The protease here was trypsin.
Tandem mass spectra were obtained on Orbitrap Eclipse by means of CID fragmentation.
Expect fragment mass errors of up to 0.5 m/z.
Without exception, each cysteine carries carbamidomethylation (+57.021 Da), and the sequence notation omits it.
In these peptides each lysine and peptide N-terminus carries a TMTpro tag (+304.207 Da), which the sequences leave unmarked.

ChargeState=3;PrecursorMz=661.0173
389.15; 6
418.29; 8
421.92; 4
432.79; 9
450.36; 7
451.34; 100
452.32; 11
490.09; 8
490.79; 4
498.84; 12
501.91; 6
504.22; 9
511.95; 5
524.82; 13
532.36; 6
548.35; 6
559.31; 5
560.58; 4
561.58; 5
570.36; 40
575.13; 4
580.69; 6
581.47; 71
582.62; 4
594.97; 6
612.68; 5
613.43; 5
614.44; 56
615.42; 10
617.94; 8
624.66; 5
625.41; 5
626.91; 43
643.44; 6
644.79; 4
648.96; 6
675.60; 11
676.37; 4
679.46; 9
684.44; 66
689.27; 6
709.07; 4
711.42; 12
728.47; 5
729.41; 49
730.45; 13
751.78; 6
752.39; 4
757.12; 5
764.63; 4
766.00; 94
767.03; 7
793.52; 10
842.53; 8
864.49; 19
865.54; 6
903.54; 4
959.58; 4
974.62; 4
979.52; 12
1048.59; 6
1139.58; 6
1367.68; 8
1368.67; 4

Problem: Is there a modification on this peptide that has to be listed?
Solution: Negative.

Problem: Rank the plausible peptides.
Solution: LNFNADCLDYK (very high, 99%)

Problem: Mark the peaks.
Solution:
y1: 451.34
b10 2+: 766.00
b9 2+: 684.44
y2: 614.44
y3: 729.41
b8 2+: 626.91
b7 2+: 570.36
b5: 864.49
y3 M+1: 730.45
b6: 979.52
y3-H2O: 711.42
y1 M+1: 452.32
b9-H2O 2+: 675.60
b4: 793.52
y2 M+1: 615.42
b5 2+: 432.79
a2: 504.22
b3: 679.46
b9: 1367.68
b6 2+: 490.09
y4: 842.53
b1: 418.29
y5 2+: 501.91
y7 2+: 594.97
b7: 1139.58
b2: 532.36
b5 M+1: 865.54
y6 2+: 559.31
b9 M+1: 1368.67

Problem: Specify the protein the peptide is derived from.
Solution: Homeobox protein OTX2 (OTX2, P32243), residues 268 to 278.

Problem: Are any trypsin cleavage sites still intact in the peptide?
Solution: Zero missed sites.